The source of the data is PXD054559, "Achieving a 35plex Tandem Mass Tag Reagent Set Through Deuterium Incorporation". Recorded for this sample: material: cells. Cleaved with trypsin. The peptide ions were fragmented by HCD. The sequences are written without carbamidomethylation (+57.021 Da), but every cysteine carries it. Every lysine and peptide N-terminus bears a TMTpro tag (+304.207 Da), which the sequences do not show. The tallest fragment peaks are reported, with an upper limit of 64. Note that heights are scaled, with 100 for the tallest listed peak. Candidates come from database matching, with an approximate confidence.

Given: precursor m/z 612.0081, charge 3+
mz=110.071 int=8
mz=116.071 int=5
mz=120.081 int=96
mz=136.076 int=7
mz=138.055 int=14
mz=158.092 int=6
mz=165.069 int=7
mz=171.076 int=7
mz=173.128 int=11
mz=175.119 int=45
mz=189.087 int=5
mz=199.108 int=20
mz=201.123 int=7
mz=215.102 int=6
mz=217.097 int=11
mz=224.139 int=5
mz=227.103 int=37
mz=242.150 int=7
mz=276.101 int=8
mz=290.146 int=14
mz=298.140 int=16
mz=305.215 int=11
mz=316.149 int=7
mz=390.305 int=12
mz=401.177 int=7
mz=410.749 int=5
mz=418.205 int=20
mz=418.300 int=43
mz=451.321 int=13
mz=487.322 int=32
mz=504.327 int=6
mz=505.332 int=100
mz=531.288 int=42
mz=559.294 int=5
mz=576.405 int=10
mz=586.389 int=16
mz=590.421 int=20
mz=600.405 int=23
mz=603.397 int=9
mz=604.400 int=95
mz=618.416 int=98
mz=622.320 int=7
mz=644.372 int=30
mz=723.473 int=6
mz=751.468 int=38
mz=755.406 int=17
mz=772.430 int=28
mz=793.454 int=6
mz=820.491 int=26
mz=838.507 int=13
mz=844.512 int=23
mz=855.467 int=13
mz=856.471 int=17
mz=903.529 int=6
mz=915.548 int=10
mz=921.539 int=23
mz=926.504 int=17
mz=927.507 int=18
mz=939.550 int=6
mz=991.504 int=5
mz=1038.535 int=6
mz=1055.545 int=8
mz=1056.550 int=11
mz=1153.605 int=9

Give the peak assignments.
y1 (175.119) | y2 (290.146) | y3 (418.205) | y4 (531.288) | y5 (644.372) | y6 (772.430) | b1 (418.300) | b2 (505.332) | b3 (618.416) | b5 (844.512) | b6 (915.548) | y1-NH3 (158.092) | y3-NH3 (401.177) | y6-NH3 (755.406) | y7-CH4SO (855.467) | y8-CH4SO (926.504) | y9-CH4SO (1055.545) | b2-H2O (487.322) | b3-H2O (600.405) | a1 (390.305) | a3 (590.421) | int(SL-CO) (173.128) | int(PE-CO) (199.108) | int(SL) (201.123) | int(PE) (227.103) | int(QL) (242.150) | int(M(ox)Q) (276.101) | int(PEA) (298.140) | tag ion (305.215) | y8-CH4SO isotope (927.507)

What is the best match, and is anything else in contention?
ISLPEAM(ox)QLLQDR (near certain, 99%)

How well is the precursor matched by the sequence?
m/z calculated: 612.0070. Resulting error: +1.8 ppm.